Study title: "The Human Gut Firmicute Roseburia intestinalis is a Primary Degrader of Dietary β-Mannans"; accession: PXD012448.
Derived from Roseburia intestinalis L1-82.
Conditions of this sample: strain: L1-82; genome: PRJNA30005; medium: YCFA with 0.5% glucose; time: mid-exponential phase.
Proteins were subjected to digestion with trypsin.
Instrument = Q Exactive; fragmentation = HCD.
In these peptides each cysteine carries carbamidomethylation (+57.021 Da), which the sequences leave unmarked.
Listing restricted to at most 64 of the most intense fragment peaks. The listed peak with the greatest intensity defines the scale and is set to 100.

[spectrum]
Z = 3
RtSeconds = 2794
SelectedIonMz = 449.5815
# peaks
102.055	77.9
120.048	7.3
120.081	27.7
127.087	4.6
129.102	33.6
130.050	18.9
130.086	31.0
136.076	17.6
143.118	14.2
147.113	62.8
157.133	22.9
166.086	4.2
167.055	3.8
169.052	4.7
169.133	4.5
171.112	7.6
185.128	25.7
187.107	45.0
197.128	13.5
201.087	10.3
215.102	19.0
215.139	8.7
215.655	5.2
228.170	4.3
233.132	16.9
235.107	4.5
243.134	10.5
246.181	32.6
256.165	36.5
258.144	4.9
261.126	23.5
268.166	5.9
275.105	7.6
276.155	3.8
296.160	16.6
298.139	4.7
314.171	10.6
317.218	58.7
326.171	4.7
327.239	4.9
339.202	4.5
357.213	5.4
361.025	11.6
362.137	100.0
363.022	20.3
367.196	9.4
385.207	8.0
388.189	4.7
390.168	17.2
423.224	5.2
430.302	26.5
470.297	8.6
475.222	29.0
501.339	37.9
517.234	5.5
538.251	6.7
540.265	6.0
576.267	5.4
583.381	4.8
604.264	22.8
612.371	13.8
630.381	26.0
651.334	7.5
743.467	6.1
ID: DVM[Oxidation]LEIEAIAVK
Match confidence: secure, 99%
Mass error: +4.7 ppm
Matched intensity: 79%
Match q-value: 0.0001
From protein: Putative endoribonuclease L-PSP (RIL182_00607, C7G5B3)
Location: 113-124
Species: Roseburia intestinalis
Neutral mass: 1345.723 Da
Annotation: y1 (147.113), y2 (246.181), y3 (317.218), y4 (430.302), y4^2 (215.655), y5 (501.339), y6 (630.381), y7 (743.467), b2 (215.102), b3 (362.137), b4 (475.222), b5 (604.264), y1-H2O (129.102), y1-NH3 (130.086), y2-H2O (228.170), y6-H2O (612.371), b3-CH4SO (298.139), b5-CH4SO (540.265), a2 (187.107), a5 (576.267), int. AV-CO (143.118), int. AI-CO (157.133), int. AV (171.112), int. AI (185.128), int. EA (201.087), int. LE-CO (215.139), int. M[Oxidation]L-CO (233.132), int. LE (243.134), int. AIA (256.165), int. M[Oxidation]L (261.126), int. IEA-H2O (296.160), int. IEA (314.171), int. EAIA (385.207), int. M[Oxidation]LE (390.168), imm(E) (102.055)